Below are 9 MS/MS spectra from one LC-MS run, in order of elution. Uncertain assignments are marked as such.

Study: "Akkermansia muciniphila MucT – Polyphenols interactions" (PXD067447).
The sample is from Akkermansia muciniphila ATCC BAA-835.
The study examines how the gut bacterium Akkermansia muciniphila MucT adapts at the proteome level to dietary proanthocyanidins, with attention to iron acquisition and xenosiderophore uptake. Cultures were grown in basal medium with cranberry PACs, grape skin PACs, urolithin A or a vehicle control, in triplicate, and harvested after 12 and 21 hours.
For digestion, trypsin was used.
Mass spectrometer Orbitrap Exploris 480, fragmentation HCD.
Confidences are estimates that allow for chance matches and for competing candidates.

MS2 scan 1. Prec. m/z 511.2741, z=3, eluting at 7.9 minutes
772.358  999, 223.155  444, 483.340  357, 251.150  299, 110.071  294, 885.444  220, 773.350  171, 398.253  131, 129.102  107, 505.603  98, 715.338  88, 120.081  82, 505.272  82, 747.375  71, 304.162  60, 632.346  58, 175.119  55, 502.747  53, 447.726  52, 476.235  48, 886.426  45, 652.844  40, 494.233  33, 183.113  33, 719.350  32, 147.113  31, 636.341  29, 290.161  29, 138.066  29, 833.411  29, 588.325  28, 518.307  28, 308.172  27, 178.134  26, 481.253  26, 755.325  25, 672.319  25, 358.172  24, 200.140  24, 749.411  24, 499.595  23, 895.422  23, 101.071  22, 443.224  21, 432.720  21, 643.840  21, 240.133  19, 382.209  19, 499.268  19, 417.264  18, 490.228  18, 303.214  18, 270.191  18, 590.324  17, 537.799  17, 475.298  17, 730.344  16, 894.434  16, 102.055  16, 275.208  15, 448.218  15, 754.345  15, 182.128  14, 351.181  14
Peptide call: QVETLKDQDKTAR, probable
PTMs: none
Molecular formula: C63H110N20O24
Protein match: DNA 3'-5' helicase (Amuc_1075, B2UR16)
Taxon: Akkermansia muciniphila
Labelled peaks: 101.071 a1; 102.055 E immonium; 175.119 y1; 200.140 a2; 351.181 y6-NH3++; 475.298 y4; 481.253 y8++; 505.272 precursor-H2O+++; 505.603 precursor-NH3+++; 537.799 y9++; 588.325 y10++; 590.324 y5; 643.840 b11++; 652.844 y11++; 833.411 y7
Likely also present: HIGPQGEER/2 at m/z 511.76, with 251.150 b2; 304.162 y2; 308.172 b3; 490.228 y4; 715.338 y6; 719.350 b7; 772.358 y7; 885.444 y8

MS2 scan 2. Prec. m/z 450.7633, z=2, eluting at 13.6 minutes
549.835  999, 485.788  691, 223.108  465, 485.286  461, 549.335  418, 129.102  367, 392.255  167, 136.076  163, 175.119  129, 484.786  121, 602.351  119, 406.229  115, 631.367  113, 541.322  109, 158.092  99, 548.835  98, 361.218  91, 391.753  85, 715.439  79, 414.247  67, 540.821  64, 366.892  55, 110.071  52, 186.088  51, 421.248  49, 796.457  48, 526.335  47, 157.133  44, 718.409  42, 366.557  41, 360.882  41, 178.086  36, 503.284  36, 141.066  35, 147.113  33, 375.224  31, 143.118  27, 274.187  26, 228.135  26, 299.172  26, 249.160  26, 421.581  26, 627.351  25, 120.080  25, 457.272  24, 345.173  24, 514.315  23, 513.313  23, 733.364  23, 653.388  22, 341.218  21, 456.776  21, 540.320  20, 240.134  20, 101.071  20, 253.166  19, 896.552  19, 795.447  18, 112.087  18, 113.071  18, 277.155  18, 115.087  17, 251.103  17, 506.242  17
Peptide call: NAIVQVEK, probable
PTMs: none
Molecular formula: C39H69N11O13
Protein match: Sec translocon accessory complex subunit YajC (Amuc_0275, B2UMR1)
Taxon: Akkermansia muciniphila
Labelled peaks: 101.071 Q immonium; 129.102 y1-H2O; 147.113 y1; 158.092 a2; 186.088 b2; 299.172 b3; 375.224 y3; 503.284 y4; 602.351 y5; 715.439 y6

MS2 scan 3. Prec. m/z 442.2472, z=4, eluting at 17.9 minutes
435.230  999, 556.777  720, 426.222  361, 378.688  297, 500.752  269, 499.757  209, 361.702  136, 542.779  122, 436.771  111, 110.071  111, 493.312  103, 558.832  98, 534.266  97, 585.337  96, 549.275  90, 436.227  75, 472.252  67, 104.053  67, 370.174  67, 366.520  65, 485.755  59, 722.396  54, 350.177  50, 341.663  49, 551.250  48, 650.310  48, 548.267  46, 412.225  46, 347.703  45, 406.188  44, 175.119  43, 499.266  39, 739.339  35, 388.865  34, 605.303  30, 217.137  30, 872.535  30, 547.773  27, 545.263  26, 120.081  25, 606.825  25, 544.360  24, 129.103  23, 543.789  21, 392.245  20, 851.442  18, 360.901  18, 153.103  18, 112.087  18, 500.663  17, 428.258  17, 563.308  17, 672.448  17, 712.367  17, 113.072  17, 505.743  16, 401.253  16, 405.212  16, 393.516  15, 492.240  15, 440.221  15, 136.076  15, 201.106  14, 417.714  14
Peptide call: KSDYGVMLAEKQKLR, probable
PTMs: none
Molecular formula: C77H132N22O23S
Protein match: Small ribosomal subunit protein uS4 (rpsD, B2UNG3)
Taxon: Akkermansia muciniphila
Labelled peaks: 104.053 M immonium; 112.087 R-NH3 immonium; 136.076 Y immonium; 175.119 y1; 392.245 y6-H2O++; 401.253 y6++; 428.258 y7-NH3++; 436.771 y7++; 493.312 y8++; 544.360 y4; 547.773 b10++; 551.250 b5; 558.832 y9++; 650.310 b6; 672.448 y5; 872.535 y7

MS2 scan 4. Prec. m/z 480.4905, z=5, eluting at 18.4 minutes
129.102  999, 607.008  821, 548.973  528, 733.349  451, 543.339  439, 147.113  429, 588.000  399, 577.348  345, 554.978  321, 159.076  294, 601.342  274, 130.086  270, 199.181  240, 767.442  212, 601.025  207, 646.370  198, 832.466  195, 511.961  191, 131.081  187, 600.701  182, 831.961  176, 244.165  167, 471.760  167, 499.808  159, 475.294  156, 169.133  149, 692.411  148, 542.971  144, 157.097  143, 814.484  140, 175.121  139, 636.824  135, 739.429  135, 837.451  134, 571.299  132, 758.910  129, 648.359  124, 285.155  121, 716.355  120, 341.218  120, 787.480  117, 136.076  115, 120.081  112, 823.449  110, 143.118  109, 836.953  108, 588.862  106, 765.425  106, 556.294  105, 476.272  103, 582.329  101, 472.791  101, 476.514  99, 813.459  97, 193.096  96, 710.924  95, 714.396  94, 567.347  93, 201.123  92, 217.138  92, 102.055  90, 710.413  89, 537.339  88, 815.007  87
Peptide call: TTISPVTAPGKKPDRPAVKLPPK, uncertain
Labelled peaks: 129.102 y1-H2O; 130.086 y1-NH3; 147.113 y1; 244.165 y2; 341.218 y3; 543.339 y15+++; 600.701 y17+++

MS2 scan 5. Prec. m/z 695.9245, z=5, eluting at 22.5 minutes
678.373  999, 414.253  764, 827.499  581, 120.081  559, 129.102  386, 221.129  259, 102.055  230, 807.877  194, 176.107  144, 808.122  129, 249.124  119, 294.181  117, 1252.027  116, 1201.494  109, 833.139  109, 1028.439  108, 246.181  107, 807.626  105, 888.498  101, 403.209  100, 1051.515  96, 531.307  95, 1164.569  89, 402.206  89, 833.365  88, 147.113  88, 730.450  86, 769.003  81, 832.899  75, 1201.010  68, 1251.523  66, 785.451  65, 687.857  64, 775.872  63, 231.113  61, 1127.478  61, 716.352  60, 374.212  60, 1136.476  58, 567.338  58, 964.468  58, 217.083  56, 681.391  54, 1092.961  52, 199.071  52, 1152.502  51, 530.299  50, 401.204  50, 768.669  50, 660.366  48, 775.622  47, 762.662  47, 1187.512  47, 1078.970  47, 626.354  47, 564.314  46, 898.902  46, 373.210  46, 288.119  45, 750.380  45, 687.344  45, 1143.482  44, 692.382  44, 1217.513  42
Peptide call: FTELDDEREHRLDQMESGDESEPGGLKEVK, uncertain
Labelled peaks: 102.055 E immonium; 120.081 F immonium; 129.102 y1-H2O; 147.113 y1; 221.129 a2; 231.113 b2-H2O; 246.181 y2; 249.124 b2; 414.253 y8++; 716.352 y14++; 730.450 y7; 768.669 b19+++; 769.003 b19+++ isotope; 827.499 y8; 1143.482 b19-H2O++; 1152.502 b19++; 1251.523 b21-H2O++; 1252.027 b21-NH3++

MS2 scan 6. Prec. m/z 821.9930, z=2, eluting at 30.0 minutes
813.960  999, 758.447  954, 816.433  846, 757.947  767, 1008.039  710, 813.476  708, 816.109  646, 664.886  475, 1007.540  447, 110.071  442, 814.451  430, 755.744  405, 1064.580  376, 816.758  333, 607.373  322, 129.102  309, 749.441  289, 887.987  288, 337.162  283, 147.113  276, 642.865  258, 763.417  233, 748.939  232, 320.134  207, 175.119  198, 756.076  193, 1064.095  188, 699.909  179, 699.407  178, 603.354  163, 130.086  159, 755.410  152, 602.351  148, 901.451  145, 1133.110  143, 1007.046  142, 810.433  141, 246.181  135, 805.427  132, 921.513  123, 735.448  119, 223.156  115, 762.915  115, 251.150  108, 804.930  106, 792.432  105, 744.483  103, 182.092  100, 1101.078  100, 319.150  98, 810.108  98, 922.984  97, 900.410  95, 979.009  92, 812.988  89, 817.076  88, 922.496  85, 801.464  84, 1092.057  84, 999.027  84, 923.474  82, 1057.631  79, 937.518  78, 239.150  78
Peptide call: VRLFRPFPAAELVK, uncertain
Labelled peaks: 129.102 y1-H2O; 130.086 y1-NH3; 147.113 y1; 239.150 b2-NH3; 246.181 y2; 642.865 b11++; 699.407 b12++; 699.909 b12++ isotope; 748.939 b13++; 749.441 b13++ isotope; 812.988 precursor-H2O++; 813.476 precursor-NH3++

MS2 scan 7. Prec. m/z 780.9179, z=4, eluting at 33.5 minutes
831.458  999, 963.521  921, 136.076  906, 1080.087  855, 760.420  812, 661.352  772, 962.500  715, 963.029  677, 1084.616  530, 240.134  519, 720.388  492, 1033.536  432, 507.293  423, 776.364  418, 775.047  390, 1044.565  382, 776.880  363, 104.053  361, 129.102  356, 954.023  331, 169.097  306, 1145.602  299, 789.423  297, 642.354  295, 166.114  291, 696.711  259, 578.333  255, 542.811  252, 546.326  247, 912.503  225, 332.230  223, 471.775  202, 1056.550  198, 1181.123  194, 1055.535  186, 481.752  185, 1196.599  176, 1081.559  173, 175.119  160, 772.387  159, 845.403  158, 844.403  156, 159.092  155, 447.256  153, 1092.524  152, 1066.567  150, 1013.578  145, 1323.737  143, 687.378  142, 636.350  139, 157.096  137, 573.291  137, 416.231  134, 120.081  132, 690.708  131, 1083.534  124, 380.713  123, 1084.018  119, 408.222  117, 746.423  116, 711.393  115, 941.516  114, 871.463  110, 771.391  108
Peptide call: SPESLKEFLKNRPSPLTYAMAVDVDGKK, probable
PTMs: none
Molecular formula: C139H226N36O43S
Protein match: Redoxin domain protein (Amuc_0260, B2UMF4)
Taxon: Akkermansia muciniphila
Labelled peaks: 104.053 M immonium; 120.081 F immonium; 129.102 y1-H2O; 136.076 Y immonium; 157.096 a2; 332.230 y3; 380.713 y7++; 416.231 y8++; 447.256 y4; 481.752 y9++; 546.326 y5; 661.352 y6; 696.711 b18+++; 720.388 b19+++; 760.420 y7; 771.391 b7; 831.458 y8; 912.503 b16++; 954.023 b17-H2O++; 962.500 y9; 963.029 b17++; 1033.536 y10; 1044.565 b18++; 1080.087 b19++; 1145.602 b20++; 1181.123 b21++; 1196.599 y11

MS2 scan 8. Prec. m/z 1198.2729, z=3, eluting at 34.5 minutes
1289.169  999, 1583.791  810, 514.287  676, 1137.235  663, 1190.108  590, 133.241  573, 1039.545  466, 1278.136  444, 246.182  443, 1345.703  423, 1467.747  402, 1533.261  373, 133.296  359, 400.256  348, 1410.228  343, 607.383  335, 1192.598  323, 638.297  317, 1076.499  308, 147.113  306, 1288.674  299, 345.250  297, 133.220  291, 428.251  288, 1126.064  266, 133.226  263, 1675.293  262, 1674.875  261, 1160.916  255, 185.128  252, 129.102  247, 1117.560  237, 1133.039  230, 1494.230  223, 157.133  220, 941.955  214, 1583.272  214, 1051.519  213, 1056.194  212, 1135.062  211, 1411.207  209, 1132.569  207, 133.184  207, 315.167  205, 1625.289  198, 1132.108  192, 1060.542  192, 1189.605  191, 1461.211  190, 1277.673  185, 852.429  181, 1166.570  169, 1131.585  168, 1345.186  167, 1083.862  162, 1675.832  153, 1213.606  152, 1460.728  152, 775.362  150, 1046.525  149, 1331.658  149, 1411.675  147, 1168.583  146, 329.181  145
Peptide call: LASGVTMDELPYWRKGSLEKYEPYGDYVVVK, probable
PTMs: none
Molecular formula: C166H250N38O49S
Protein match: Carbamoyl phosphate synthase large chain (carB, B2UPH5)
Taxon: Akkermansia muciniphila
Labelled peaks: 129.102 y1-H2O; 147.113 y1; 157.133 a2; 185.128 b2; 246.182 y2; 315.167 ASGV internal; 329.181 b4; 345.250 y3; 400.256 a5; 428.251 b5; 607.383 y5; 775.362 b8; 1039.545 y9; 1131.585 b20++; 1168.583 y10; 1192.598 precursor-NH3+++; 1288.674 y21++; 1331.658 y11; 1345.186 y22++; 1583.272 y26++

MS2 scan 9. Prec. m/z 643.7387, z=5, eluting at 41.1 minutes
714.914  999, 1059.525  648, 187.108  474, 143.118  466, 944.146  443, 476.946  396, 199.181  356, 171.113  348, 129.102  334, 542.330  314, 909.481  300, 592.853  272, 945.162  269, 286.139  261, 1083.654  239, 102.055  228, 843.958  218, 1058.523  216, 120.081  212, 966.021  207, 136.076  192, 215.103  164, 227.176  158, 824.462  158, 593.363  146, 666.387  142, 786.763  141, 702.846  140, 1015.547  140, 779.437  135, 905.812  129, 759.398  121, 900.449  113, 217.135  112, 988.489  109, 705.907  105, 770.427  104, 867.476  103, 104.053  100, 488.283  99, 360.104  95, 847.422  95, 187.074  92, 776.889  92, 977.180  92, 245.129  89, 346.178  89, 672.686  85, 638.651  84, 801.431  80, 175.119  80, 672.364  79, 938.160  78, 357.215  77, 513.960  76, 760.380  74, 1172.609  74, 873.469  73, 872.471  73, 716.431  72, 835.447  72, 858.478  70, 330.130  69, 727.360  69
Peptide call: VADVDDELAEKVLMEEPFTPKELKEAIR, secure
PTMs: none
Molecular formula: C142H232N34O48S
Protein match: Elongation factor G (fusA, B2UMU2)
Taxon: Akkermansia muciniphila
Labelled peaks: 102.055 E immonium; 104.053 M immonium; 120.081 F immonium; 143.118 a2; 171.113 b2; 175.119 y1; 187.108 DV-CO internal; 215.103 DV internal; 217.135 PF-CO internal; 245.129 PF internal; 286.139 b3; 330.130 DVD internal; 346.178 PFT internal; 357.215 EKV internal; 360.104 DDE internal; 476.946 y12+++; 488.283 y4; 542.330 y9++; 592.853 y10++; 666.387 y11++; 705.907 y12-H2O++; 714.914 y12++; 770.427 y13-H2O++; 779.437 y13++; 786.763 y20+++; 824.462 y21+++; 835.447 y14-NH3++; 843.958 y14++; 867.476 y22+++; 905.812 y23+++; 909.481 y15++; 966.021 y16++; 977.180 y25+++; 1015.547 y17++; 1083.654 y9